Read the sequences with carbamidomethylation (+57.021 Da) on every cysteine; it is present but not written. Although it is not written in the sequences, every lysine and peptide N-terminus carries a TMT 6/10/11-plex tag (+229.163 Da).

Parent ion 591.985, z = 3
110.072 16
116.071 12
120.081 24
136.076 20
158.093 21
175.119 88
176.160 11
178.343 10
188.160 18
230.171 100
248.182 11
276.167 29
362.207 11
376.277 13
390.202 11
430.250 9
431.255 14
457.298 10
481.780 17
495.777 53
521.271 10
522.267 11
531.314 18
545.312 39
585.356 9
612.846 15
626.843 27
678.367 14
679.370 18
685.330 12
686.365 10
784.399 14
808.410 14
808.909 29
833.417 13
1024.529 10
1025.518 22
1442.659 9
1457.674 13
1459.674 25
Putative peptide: CNKEVYFAER (0.99)
Molecular formula: C73[13C]8H126N18[15N]2O22S | Intensity explained: 54% | Bonds covered: 6 of 9
What each peak is:
230.171: whole tag
175.119: y1
495.777: b4++
545.312: b5++
626.843: b6++
120.081: immonium F
158.093: y1-NH3
136.076: immonium Y
431.255: b3++
784.399: y6
685.330: y5
522.267: y4
390.202: b1
362.207: a1

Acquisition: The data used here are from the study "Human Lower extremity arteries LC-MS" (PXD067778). The sample was sourced from Homo sapiens. Conditions of this sample: material: lower extremity artery. Cleavage enzyme: trypsin. Instrument: TripleTOF 5600; fragmentation: HCD.